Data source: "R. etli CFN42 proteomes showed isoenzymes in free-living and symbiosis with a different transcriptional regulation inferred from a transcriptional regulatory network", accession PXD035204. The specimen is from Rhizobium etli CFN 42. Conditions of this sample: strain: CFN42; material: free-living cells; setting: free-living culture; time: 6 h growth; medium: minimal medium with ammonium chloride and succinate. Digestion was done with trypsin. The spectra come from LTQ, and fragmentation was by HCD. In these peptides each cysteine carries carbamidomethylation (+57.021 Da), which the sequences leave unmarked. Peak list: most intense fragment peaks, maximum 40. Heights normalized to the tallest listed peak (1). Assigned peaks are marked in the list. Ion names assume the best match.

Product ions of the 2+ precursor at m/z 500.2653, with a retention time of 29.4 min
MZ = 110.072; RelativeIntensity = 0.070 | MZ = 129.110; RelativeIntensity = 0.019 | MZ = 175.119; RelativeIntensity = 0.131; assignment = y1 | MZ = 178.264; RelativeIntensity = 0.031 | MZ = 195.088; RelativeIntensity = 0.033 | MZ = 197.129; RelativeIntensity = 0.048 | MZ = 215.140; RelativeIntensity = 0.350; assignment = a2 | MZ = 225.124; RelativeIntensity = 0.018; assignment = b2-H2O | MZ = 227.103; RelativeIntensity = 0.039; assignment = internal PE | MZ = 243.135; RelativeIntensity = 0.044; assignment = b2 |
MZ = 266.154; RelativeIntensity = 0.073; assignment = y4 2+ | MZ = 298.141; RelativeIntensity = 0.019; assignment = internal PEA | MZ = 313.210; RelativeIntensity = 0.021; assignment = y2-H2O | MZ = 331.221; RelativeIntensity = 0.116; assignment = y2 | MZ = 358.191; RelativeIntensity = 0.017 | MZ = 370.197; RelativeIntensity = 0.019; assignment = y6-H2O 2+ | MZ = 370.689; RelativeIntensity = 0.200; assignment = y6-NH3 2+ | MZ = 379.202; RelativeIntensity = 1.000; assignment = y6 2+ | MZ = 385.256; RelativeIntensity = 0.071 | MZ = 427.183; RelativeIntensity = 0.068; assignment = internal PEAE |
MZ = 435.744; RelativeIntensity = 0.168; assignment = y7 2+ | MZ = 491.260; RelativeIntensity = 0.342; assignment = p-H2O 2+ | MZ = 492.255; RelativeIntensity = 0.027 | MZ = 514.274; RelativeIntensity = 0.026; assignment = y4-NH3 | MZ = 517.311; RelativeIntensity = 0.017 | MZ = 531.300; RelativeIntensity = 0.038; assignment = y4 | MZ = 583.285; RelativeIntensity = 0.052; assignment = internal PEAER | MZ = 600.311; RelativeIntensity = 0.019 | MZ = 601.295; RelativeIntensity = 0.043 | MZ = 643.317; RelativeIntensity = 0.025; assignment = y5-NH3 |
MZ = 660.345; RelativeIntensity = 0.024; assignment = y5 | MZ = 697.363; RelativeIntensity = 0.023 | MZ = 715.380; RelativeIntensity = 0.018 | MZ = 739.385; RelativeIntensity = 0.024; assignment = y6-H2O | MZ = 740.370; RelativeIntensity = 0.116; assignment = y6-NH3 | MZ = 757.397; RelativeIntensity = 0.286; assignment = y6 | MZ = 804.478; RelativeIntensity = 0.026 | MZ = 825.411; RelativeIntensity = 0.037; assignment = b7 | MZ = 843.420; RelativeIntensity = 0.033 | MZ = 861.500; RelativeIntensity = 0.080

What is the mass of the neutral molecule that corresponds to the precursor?
Applying (m/z − 1.00728) × 2 yields 998.516 Da.

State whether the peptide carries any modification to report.
No modifications to list.

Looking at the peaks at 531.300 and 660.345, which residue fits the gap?
A residue mass of 129.043, that of glutamate (E), matches the observed gap of 129.045.

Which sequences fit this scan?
{"EIPEAERR": "99%"}

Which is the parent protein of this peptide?
CTP synthase (pyrG, Q2K871), residues 214 to 221.

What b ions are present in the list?
b2 and b7.

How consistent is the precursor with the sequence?
Since the calculated m/z is 500.2645, the error works out to +1.5 ppm.